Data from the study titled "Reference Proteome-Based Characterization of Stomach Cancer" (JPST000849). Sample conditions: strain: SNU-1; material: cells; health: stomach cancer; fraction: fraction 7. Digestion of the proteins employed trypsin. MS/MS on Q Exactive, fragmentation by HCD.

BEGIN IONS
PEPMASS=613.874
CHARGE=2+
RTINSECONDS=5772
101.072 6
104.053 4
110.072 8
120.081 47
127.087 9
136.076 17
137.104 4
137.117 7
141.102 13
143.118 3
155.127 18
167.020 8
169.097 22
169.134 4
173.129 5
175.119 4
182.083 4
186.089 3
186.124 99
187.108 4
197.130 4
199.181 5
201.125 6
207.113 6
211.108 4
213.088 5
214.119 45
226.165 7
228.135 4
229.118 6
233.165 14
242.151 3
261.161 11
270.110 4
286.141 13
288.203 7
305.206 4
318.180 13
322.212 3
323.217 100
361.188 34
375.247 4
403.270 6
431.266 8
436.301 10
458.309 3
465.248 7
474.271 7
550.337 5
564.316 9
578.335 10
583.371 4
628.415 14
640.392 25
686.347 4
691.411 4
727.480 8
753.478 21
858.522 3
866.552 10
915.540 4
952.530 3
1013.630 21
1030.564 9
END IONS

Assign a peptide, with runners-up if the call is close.
1. NVFLLGFIPAK[+8.0142]	0.99

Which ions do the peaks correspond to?
* 120.081 = Imm-F
* 137.117 = y1-18
* 141.102 = internal PA-28
* 155.127 = y1
* 169.097 = internal PA
* 186.124 = a2
* 214.119 = b2
* 226.165 = y2
* 233.165 = internal FL-28
* 261.161 = internal FL
* 305.206 = y3-18
* 318.180 = internal LGF
* 323.217 = y3
* 361.188 = b3
* 431.266 = internal FLLG
* 436.301 = y4
* 474.271 = b4
* 583.371 = y5
* 640.392 = y6
* 753.478 = y7
* 1013.630 = y9

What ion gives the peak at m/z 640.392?
The m/z 640.392 peak is y6, meaning the last 6 residues (GFIPAK), charge 1+.